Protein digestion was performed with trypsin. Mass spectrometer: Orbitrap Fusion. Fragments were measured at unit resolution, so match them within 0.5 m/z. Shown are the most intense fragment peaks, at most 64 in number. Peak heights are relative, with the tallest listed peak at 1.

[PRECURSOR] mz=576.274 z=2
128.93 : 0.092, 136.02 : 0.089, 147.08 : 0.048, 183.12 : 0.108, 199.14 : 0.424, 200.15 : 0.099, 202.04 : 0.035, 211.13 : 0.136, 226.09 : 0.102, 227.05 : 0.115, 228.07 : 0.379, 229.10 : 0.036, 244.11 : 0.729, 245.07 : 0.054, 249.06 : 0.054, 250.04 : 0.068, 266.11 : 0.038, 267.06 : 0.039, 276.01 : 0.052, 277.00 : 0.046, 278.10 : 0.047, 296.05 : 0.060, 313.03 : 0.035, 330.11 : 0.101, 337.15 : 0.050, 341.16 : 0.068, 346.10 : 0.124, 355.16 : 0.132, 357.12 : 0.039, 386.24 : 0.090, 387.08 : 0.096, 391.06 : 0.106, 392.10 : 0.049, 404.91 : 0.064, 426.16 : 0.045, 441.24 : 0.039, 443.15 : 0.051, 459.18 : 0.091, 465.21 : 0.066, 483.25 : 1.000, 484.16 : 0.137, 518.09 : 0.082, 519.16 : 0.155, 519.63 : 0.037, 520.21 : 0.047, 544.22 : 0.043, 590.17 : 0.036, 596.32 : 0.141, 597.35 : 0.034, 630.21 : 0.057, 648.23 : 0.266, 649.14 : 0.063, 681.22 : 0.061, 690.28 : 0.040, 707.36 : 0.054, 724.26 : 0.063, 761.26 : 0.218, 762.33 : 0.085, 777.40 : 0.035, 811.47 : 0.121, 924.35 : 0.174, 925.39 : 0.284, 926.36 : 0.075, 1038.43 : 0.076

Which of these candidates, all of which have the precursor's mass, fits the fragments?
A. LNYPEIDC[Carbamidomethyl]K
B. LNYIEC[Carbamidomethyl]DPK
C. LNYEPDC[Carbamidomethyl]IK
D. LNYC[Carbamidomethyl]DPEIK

B
Count of matched b and y ions: 7 for A, 10 for B, 8 for C and 8 for D.

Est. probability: 0.99
Fragment assignments:
- 136.02: Imm-Y
- 147.08: y_1
- 211.13: b_2-NH3
- 226.09: y_2-H2O
- 227.05: y_2-NH3
- 228.07: b_2
- 244.11: y_2
- 341.16: y_3-H2O
- 391.06: b_3
- 519.16: y_4
- 519.63: y_8²⁺
- 630.21: y_5-H2O
- 648.23: y_5
- 649.14: y_5 13C
- 761.26: y_6
- 762.33: y_6 13C
- 924.35: y_7
- 1038.43: y_8